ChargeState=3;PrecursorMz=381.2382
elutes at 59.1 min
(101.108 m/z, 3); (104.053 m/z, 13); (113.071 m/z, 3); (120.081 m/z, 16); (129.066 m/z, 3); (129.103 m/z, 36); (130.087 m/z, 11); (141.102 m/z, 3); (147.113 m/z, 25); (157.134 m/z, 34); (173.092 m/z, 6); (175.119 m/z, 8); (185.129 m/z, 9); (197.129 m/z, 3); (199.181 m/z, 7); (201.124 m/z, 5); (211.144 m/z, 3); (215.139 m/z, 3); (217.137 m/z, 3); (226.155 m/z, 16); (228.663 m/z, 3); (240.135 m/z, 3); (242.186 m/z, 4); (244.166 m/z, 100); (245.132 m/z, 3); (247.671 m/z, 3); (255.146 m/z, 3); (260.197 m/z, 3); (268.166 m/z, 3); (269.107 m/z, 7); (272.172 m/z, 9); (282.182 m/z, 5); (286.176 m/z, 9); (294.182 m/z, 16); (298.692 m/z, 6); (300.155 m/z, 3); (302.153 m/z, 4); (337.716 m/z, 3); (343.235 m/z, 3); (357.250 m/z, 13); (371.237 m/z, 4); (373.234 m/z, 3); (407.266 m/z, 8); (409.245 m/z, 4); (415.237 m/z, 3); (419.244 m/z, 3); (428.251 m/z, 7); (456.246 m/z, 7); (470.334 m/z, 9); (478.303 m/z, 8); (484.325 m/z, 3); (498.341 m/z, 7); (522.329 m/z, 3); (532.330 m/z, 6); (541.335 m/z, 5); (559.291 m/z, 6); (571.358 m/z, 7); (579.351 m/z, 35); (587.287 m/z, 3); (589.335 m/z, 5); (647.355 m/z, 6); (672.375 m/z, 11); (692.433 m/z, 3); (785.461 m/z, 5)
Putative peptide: IKELGMLIPK 99%
Precursor mass error: -1.1 ppm | From protein: Transcription factor EB (TFEB, P19484) | Protein positions: 255-264
Explained peaks: immonium K 101.108, immonium M 104.053, y1-H2O 129.103, y1-NH3 130.087, y1 147.113, y2-H2O 226.155, b2 242.186, y2 244.166, internal ELG 300.155, internal LGM 302.153, a3 343.235, y3 357.250, internal LGML 415.237, internal KELG 428.251, y4 470.334, b5 541.335, precursor²⁺ 571.358, b6 672.375, b7 785.461

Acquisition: The specimen is from Homo sapiens. Experimental condition: material: bladder tissue; method: LC-MS/MS, Q Exactive HF. The digesting enzyme was trypsin. The fragmentation method was HCD.